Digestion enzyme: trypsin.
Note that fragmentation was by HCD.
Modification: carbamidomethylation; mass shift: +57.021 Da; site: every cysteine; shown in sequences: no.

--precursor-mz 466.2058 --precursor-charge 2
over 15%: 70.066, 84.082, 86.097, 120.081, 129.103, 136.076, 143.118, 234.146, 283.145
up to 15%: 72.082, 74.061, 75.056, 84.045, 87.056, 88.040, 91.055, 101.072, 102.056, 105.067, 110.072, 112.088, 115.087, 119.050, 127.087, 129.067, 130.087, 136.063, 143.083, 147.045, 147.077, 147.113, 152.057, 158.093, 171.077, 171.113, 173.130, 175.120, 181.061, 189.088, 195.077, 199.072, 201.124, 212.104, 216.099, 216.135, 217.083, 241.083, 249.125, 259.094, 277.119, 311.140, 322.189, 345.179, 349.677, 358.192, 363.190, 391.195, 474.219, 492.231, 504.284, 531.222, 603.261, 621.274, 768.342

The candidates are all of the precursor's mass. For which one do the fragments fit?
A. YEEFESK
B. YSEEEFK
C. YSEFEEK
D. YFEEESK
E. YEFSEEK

The answer is D.

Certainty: 0.99
Assigned peaks:
mz,ion
84.045,immonium E-H2O
84.082,immonium K-NH3
102.056,immonium E
120.081,immonium F
129.103,y(1)-H2O
130.087,y(1)-NH3
136.076,immonium Y
147.113,y(1)
189.088,int(ES-CO)
199.072,int(ES-H2O)
216.135,y(2)-H2O
217.083,int(ES)
234.146,y(2)
241.083,int(EE-H2O)
249.125,int(FE-CO)
259.094,int(EE)
277.119,int(FE)
283.145,a(2)
311.140,b(2)
345.179,y(3)-H2O
363.190,y(3)
474.219,y(4)-H2O
492.231,y(4)
603.261,y(5)-H2O
621.274,y(5)
768.342,y(6)